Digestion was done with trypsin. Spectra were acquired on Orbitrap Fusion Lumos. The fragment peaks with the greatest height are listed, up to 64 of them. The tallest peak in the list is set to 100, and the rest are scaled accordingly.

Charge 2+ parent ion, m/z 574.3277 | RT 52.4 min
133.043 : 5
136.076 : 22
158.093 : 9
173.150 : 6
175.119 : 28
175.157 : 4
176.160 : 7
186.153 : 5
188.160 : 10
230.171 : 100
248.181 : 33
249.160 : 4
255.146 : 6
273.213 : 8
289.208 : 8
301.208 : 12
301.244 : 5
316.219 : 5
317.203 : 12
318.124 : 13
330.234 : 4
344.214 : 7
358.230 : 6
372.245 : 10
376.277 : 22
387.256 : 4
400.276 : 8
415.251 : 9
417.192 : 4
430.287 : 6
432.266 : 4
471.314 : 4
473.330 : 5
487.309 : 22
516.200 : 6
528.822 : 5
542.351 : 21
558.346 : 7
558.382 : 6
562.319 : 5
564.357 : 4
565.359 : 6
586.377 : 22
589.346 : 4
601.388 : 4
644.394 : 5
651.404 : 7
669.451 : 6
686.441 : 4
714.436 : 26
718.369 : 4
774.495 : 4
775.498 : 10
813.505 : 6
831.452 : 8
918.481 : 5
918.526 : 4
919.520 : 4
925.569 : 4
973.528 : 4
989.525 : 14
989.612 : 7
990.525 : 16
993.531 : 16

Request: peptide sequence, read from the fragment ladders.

The precursor's neutral mass is 1146.641 Da, given m/z 574.3277 and charge 2+.

y series, reading in from the C-terminus, initial value water plus a proton (19.018):
y1 175.119: +156.101 = R
y 718.369: +543.250 = a stretch of undetermined residues
y 831.452: +113.083 = L/I
Delta mass, final y ion to intact peptide (MH+): 316.20 = S with the terminal +229.16

b ions, from the N-terminus, starting at a proton (1.007):
b1 317.203: +316.196 = S with the terminal +229.16
b2 430.287: +113.084 = L/I
b3 487.309: +57.022 = G
b4 586.377: +99.068 = V
b5 714.436: +128.059 = Q
b6 813.505: +99.069 = V
b7 973.528: +160.023 = C(+57.02)
MH+ minus water minus the last b ion: 156.11 = R

[+229.1629]-SLGVQVC[+57.0215]R, calculated mass 1146.638 Da, is the peptide that was matched. The masses do not tell L from I, so that choice is not read from the ladders.

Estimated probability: 99%
Ions assigned:
m/z 133.043: imm(C(cam))
m/z 158.093: y1-NH3
m/z 175.119: y1
m/z 230.171: tag ion
m/z 289.208: a1
m/z 317.203: b1
m/z 318.124: y2-NH3
m/z 417.192: y3-NH3
m/z 430.287: b2
m/z 487.309: b3
m/z 558.382: a4
m/z 586.377: b4
m/z 686.441: a5
m/z 714.436: b5
m/z 718.369: y6
m/z 813.505: b6
m/z 831.452: y7
m/z 973.528: b7